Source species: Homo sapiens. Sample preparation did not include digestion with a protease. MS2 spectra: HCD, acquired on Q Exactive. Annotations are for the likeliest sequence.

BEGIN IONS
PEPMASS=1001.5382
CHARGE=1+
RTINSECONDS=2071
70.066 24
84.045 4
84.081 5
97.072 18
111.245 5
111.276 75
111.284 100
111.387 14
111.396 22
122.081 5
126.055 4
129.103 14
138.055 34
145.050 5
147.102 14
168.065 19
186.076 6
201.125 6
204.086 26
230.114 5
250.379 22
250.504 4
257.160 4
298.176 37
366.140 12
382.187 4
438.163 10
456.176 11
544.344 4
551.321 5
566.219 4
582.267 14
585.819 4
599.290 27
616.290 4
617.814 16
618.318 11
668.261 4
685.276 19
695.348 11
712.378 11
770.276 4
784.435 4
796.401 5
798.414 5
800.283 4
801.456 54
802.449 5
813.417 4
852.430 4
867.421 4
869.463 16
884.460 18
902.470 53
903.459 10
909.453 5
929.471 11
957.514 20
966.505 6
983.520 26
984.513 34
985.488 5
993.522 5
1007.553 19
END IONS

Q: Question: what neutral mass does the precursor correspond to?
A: Taking the proton mass 1.00728 off the m/z and then multiplying by 1 gives 1000.531 Da.

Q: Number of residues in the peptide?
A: 9 residues in total.

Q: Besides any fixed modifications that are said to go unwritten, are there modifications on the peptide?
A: No, none.

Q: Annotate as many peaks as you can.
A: 84.045 imm E-H2O, 582.267 b5-NH3, 599.290 b5, 695.348 b6-NH3, 712.378 b6, 784.435 y7-NH3, 796.401 b7-NH3, 801.456 y7, 813.417 b7, 867.421 b8-NH3, 884.460 b8, 983.520 prec-H2O, 984.513 prec-NH3

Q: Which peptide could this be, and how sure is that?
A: AENQRITAV
Reliability: 98%